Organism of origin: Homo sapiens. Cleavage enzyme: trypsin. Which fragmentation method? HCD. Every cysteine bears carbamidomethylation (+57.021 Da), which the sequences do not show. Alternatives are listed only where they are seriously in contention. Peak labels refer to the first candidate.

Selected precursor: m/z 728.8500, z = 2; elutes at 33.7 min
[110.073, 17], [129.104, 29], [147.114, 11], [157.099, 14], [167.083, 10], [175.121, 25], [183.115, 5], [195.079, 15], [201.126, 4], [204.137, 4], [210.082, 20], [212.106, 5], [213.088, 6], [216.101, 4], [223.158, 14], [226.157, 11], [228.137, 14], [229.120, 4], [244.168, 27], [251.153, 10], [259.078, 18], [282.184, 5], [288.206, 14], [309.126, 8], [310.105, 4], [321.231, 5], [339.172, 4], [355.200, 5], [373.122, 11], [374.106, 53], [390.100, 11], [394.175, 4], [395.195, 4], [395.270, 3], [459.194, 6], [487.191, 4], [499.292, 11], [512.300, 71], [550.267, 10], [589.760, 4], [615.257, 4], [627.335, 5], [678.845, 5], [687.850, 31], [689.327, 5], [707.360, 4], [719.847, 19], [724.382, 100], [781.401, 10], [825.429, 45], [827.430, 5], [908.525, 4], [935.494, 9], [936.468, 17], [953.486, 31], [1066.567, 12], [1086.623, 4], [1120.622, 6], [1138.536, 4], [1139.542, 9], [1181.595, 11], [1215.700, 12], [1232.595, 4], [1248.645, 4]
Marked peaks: imm H (110.07) | y1 (175.12) | internal DL-28 (201.13) | b2-64 (212.11) | internal PD (213.09) | internal HL-28 (223.16) | internal DL (229.12) | internal HL (251.15) | b2-17 (259.08) | y2 (288.21) | b3-18 (373.12) | b3-17 (374.11) | b4-17 (487.19) | y4 (512.30) | internal PDSHL (550.27) | b5-17 (615.26) | y5 (627.34) | y6-17 (707.36) | precursor-18^2 (719.85) | y6 (724.38) | y7 (825.43) | y8-17 (936.47) | y8 (953.49) | y9 (1066.57) | y10 (1181.60)
Peptide call: QM[Oxidation]DLQTPDSHLR
Conf.: 99%
Alternative assignments: none
Modifications: oxidation on M2
Theoretical neutral mass: 1455.6776 Da
Error: +5.4 ppm
Backbone bonds with an ion: 9 of 11
Neutral mass: 1455.685 Da
Order taken from the database: Q1-M2, S9-H10